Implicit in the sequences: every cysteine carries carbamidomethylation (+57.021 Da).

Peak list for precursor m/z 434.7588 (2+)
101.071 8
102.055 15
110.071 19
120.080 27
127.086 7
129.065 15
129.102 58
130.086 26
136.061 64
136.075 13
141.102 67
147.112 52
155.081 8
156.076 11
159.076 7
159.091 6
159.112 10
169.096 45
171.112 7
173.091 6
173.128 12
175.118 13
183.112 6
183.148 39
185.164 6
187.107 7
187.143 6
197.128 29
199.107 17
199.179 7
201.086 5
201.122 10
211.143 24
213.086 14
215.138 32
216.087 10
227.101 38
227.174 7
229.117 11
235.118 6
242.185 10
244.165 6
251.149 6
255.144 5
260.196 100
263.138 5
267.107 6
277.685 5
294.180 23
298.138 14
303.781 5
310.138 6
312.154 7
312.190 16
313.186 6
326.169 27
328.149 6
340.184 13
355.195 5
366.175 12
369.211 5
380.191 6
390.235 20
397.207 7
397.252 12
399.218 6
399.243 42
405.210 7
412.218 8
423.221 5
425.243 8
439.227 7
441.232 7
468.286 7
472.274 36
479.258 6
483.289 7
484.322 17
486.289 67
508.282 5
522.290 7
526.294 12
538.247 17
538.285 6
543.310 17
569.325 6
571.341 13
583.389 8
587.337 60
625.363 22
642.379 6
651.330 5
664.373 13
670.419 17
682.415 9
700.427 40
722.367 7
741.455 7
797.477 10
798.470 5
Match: TPVVVEPK (confidence 0.90)
Modifications: none | Formula: C40H69N9O12 | Intensity explained: 14% | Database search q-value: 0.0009 | Source protein: Androglobin-like isoform X1 (LOC116305313, A0A6P8IUS6) | Precursor neutral mass: 867.503 Da
Interpreted peaks:
immonium E 102.055
y1-H2O+ 129.102
y1-NH3+ 130.086
y1+ 147.112
a2+ 171.112
b2+ 199.107
y2+ 244.165
y3-H2O+ 355.195
y4+ 472.274
y5+ 571.341

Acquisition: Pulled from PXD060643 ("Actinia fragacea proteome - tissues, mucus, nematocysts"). Material from Actinia fragacea was analysed. Sample conditions: extract: SDT buffer protein extract, trypsin digest. Digest: trypsin. Data were collected with HCD fragmentation on Q Exactive HF.